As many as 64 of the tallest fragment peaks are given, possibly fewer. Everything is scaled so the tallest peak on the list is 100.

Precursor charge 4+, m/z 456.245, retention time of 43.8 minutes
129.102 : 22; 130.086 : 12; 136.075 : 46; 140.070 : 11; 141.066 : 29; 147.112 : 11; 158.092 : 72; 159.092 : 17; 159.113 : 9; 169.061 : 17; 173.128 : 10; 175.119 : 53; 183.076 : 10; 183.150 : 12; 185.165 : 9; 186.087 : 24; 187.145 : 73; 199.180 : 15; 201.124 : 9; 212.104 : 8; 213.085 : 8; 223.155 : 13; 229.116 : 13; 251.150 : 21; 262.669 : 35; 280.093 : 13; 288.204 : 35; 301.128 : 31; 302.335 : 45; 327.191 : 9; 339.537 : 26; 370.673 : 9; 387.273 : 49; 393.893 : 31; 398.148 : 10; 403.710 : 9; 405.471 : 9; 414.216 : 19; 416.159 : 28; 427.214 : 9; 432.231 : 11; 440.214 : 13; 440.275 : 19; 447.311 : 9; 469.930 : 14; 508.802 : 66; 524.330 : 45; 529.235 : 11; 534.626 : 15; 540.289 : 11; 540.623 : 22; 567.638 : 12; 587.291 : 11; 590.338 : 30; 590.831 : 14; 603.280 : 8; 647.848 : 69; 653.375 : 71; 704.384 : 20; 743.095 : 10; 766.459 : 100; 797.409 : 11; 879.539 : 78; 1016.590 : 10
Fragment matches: y1 at 175.12, y2 at 288.20, y3 at 387.27, y4 at 524.33, y4^2 at 262.67, y5 at 653.38, y5^2 at 327.19, y6 at 766.46, y7 at 879.54, y7^2 at 440.28, y8 at 1016.59, y8^2 at 508.80, y8^3 at 339.54, y9^2 at 590.34, y9^3 at 393.89, y10^2 at 647.85, y10^3 at 432.23, y11^2 at 704.38, y11^3 at 469.93, b2 at 186.09, b2-NH3 at 169.06, a2 at 158.09, ID-CO internal at 201.12, HL-CO internal at 223.16, ID internal at 229.12, HL internal at 251.15, YH internal at 301.13, YHL internal at 414.22, DYH internal at 416.16, imm Y at 136.08
Candidates:
1) NAQTIDYHLLEHVLR - very strong, 99%
Formula: C81H128N24O24; Theoretical neutral mass: 1820.9533 Da; Bond coverage: 12 of 14; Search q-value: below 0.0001; Precursor neutral mass: 1820.951 Da

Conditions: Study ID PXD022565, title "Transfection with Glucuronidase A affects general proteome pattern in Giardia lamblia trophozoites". Derived from Giardia duodenalis assemblage B. The sample was digested using trypsin. The measurements used Q Exactive HF as the mass spectrometer and HCD for fragmentation.